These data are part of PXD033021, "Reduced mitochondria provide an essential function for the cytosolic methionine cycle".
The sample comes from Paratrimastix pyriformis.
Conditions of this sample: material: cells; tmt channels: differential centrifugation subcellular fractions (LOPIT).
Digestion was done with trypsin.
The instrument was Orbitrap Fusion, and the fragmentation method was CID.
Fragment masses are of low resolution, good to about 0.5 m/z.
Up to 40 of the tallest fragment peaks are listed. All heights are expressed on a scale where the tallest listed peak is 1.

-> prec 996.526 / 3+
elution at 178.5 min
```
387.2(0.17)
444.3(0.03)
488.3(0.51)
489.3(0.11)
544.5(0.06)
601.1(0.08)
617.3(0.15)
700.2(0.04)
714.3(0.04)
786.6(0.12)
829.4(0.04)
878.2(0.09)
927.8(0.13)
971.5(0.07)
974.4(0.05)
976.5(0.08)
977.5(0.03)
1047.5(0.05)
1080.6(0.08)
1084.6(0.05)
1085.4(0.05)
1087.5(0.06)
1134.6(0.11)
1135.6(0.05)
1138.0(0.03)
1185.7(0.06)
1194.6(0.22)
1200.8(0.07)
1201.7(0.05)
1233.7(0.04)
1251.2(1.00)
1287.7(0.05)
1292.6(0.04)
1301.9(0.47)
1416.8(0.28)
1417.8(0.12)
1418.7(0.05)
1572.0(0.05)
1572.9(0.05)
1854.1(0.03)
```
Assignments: y3 at 387.2, y4 at 488.3, y7 at 829.4, y8 at 976.5, y9 at 1047.5, y10 at 1134.6, y11 at 1233.7, y15 at 1572.0, y15 2+ at 786.6, b4 at 617.3, b7 at 974.4, b8 at 1087.5, b8 2+ at 544.5, b9 at 1200.8, b10 at 1287.7, b11 at 1416.8, b15 2+ at 878.2, b16 at 1854.1, b16 2+ at 927.8, b21 2+ at 1194.6, b9 2+ or y5 at 601.1, y4 13C at 489.3, y8 13C at 977.5, y10 13C at 1135.6, b9 13C at 1201.7, y15 13C at 1572.9
Sequences that fit:
1. (tmt)-SQGDPPYLLSEPGALVSAFDLITPDR (confidence 99%)
Bond coverage: 14 of 25
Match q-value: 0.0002
Source protein: Phospholipase D (PAPYR_1545, A0ABQ8URV9)
Location: 1501-1526
Taxon: Paratrimastix pyriformis
Observed mass: 2986.556 Da
Stretches of unproven order: S1-D4, P5-Y7, P12-L15, D20-L21, P24-R26